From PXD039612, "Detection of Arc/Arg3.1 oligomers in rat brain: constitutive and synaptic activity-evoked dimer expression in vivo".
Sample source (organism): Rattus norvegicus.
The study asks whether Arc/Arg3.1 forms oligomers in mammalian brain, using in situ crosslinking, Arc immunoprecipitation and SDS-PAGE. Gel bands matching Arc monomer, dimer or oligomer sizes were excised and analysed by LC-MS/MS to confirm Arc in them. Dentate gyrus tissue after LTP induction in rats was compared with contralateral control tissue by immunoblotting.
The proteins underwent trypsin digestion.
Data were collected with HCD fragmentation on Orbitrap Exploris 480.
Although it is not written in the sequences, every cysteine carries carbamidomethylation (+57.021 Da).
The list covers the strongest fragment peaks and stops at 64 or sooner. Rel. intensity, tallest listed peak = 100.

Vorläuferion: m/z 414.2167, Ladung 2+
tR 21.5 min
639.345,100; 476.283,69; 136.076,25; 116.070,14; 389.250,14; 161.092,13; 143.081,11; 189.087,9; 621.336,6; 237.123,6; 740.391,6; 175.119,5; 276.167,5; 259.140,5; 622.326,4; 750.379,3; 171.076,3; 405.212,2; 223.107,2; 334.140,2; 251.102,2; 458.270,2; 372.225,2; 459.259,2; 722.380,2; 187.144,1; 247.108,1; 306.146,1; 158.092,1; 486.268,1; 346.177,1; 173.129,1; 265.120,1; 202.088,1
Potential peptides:
  STYSLTR (almost certain)
Modifications: none
Chemical formula: C35H58N10O13
Calculated mass: 826.4185 Da
Error: +0.4 ppm
Explained intensity: 88%
Bond coverage: 6 of 6
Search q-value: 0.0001
Protein's organism: Rattus norvegicus
Precursor neutral mass: 826.419 Da
Residues whose order the peaks leave open: none
Annotation: 639.35 y5; 476.28 y4; 136.08 imm Y; 389.25 y3; 161.09 a2; 189.09 b2; 621.34 y5-H2O; 237.12 int TY-CO; 740.39 y6; 175.12 y1; 276.17 y2; 259.14 y2-NH3; 171.08 b2-H2O; 405.21 precursor-H2O++; 223.11 int YS-CO; 334.14 b3-H2O; 251.10 int YS; 458.27 y4-H2O; 372.23 y3-NH3; 459.26 y4-NH3; 722.38 y6-H2O; 247.11 int TY-H2O; 158.09 y1-NH3; 265.12 int TY